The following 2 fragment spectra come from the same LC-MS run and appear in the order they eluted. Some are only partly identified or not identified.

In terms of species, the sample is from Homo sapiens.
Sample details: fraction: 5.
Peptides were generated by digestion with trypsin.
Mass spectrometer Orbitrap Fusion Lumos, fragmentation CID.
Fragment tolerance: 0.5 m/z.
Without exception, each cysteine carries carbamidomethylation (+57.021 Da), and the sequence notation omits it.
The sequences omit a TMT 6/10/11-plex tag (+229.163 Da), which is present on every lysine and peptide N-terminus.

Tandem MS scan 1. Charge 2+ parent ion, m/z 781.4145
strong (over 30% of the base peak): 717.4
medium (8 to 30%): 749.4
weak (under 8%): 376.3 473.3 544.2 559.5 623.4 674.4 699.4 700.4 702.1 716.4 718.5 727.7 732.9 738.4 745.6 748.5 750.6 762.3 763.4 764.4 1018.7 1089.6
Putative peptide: QDAPSQSENK
Conf.: 0.60
Labelled peaks: 376.3 -> y1 | 623.4 -> b4-H2O | 700.4 -> a5 | 1018.7 -> y7 | 1089.6 -> y8

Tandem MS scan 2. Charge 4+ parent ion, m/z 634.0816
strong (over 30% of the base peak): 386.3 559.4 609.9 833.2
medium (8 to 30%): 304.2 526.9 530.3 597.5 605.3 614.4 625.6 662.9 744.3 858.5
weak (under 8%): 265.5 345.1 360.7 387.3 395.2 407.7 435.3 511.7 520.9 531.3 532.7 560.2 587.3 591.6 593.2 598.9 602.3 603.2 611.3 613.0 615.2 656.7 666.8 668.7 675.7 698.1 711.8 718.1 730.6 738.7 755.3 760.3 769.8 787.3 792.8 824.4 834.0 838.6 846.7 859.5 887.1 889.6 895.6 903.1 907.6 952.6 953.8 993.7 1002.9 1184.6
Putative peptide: DKS[+79.9663]PVREPIDNLTPEER
Conf.: 0.90
Theoretical neutral mass: 2532.2991 Da
Labelled peaks: 304.2 -> y2 | 345.1 -> b1 | 386.3 -> b3-H3PO4 2+ | 526.9 -> b10-H3PO4 3+ | 530.3 -> y4 | 531.3 -> y4 iso1 | 559.4 -> b10 3+ | 597.5 -> b11 3+ | 605.3 -> y15-H2O 3+ | 609.9 -> precursor-H3PO4 4+ | 614.4 -> y5-NH3 | 615.2 -> y5-NH3 iso1 | 662.9 -> b13-H2O 3+ | 744.3 -> y6 | 833.2 -> y14 2+ | 838.6 -> b10 2+ | 846.7 -> b11-H3PO4 2+ | 858.5 -> y7 | 859.5 -> y7 iso1 | 895.6 -> b11 2+ | 903.1 -> b12-H3PO4 2+ | 953.8 -> b13-H3PO4 2+